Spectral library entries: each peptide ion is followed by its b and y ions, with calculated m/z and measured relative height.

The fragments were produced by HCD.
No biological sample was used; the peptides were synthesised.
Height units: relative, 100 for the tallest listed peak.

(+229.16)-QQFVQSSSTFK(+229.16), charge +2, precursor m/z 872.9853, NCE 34
358.229 <100%> b1
633.356 <89%> b3
486.287 <84%> b2
376.276 <81%> y1
732.424 <62%> b4
885.488 <60%> y6
860.483 <55%> b5
1013.547 <51%> y7
523.344 <35%> y2
711.424 <33%> y4
798.456 <33%> y5
1112.615 <26%> y8
624.392 <25%> y3
1259.683 <22%> y9
947.515 <19%> b6
1387.742 <18%> y10
1034.547 <14%> b7
1121.579 <10%> b8
1369.695 <9%> b10
1222.627 <8%> b9

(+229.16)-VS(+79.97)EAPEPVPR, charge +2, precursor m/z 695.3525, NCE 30
468.293 <100%> y4
694.388 <33%> y6
696.317 <30%> b4
272.172 <27%> y2
765.425 <26%> y7
329.239 <23%> b1
922.412 <23%> b6
894.468 <19%> y8
175.119 <12%> y1
625.280 <10%> b3
1118.533 <8%> b8
496.237 <6%> b2
1061.466 <3%> y9

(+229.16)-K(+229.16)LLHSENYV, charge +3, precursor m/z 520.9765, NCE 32
640.890 <100%> b7^2+
475.831 <36%> b4^2+
583.869 <33%> b6^2+
281.150 <14%> y2
519.347 <14%> b5^2+
407.302 <11%> b3^2+
722.422 <10%> b8^2+
118.086 <5%> y1
813.596 <3%> b3
350.760 <2%> b2^2+